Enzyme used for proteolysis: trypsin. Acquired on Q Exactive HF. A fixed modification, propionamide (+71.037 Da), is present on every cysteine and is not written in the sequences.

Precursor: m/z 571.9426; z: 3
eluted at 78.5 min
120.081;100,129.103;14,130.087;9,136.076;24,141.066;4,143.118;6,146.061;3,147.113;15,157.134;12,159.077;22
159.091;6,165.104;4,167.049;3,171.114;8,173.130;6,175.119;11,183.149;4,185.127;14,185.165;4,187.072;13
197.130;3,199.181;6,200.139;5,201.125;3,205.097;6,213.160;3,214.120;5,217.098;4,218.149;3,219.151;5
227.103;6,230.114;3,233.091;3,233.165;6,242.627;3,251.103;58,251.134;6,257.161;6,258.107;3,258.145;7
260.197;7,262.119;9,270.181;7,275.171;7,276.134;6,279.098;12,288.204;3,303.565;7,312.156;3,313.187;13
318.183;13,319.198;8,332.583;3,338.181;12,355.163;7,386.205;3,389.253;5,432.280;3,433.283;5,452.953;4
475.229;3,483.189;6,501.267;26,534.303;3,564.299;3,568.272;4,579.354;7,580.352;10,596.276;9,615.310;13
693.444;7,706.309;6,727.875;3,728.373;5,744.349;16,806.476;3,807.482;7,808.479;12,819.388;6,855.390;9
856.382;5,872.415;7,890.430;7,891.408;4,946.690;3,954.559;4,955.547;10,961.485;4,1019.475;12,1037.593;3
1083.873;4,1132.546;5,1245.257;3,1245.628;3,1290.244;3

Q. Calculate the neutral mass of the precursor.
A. Neutral mass: 1712.806 Da; formula: (m/z − 1.00728) × 3.

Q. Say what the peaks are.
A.
| m/z | ion |
|---|---|
| 147.11 | y1 +K |
| 275.17 | y2 +Q |
| 501.27 | y4 +PE |
| 251.13 | y4(2+) |
| 615.31 | y5 +N |
| 744.35 | y6 +E |
| 872.42 | y7 +Q |
| 1019.48 | y8 +F |
| 279.10 | b2 +DY |
| 483.19 | b4 +FG |
| 596.28 | b5 +L |
| 129.10 | y1-H2O |
| 130.09 | y1-NH3 |
| 257.16 | y2-H2O |
| 258.15 | y2-NH3 |
| 386.21 | y3-H2O |
| 242.63 | y4-NH3(2+) |
| 855.39 | y7-NH3 |
| 251.10 | a2 |
| 143.12 | internal GL-CO |
| 171.11 | internal GL |
| 185.17 | internal LV-CO |
| 205.10 | internal FG |
| 213.16 | internal LV |
| 227.10 | internal PE |
| 230.11 | internal QE-CO |
| 258.11 | internal QE |
| 270.18 | internal GLV |
| 276.13 | internal FQ |
| 318.18 | internal FGL |
| 355.16 | internal PEQ |
| 120.08 | immonium F |
| 136.08 | immonium Y |

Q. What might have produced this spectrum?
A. {"DYFGLVFQENPEQK": 0.99}

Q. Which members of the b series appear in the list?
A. b2, b4 and b5.

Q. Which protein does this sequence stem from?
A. Protein 4.1 (EPB41L2, A0A3Q1LWK1), residues 245 to 258.